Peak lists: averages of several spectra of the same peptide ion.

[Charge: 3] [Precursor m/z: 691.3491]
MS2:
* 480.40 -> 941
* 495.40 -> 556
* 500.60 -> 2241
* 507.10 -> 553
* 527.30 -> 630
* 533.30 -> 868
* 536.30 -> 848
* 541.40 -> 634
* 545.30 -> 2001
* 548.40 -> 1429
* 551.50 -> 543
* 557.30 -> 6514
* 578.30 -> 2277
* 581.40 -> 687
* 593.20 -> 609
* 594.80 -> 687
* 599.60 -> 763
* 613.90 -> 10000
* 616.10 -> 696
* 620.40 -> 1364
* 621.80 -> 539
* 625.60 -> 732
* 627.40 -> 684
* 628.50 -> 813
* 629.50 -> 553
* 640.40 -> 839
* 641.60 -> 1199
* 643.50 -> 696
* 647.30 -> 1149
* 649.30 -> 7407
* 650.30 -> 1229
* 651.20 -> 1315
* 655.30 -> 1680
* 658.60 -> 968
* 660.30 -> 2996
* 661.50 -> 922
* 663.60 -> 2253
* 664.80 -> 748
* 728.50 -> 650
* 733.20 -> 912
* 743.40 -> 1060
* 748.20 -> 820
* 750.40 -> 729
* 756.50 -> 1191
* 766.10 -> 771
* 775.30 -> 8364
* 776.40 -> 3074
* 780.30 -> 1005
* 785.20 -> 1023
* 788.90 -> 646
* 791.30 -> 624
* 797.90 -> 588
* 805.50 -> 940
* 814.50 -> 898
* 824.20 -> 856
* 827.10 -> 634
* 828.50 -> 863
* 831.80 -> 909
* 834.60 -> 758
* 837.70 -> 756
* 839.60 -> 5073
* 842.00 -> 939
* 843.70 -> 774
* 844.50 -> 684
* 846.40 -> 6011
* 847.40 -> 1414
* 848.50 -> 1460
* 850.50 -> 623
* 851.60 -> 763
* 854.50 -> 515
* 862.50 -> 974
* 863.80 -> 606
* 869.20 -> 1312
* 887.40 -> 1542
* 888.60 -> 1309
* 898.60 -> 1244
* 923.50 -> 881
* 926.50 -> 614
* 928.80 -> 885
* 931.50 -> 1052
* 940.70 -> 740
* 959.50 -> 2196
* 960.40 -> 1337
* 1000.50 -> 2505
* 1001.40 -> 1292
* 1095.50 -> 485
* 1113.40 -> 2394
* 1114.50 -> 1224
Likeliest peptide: NM(+15.99)QPGETLLIIADDPATTR
ID confidence: 0.99
Intensity explained: 51% | Bond coverage: 9 of 18 | Protein's organism: Escherichia coli | Order not shown by the fragments: N1-Q3, P4-L8, P15-A16, T17-R19
Marked peaks: 480.40 y9 2+, 545.30 y5, 557.30 b10 2+, 613.90 b11 2+, 649.30 b12 2+, 655.30 b6-H2O, 660.30 y6, 775.30 y7, 776.40 y7 isotope, 839.60 b16-H2O 2+, 842.00 y16 2+, 846.40 y8, 847.40 y8 isotope, 848.50 b16 2+, 887.40 b8, 959.50 y9, 960.40 y9 isotope, 1000.50 b9, 1001.40 b9 isotope

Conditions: The sample was taken from Escherichia coli. Method used for fragmentation: CID. Fragment masses are of low resolution, good to about 0.5 m/z.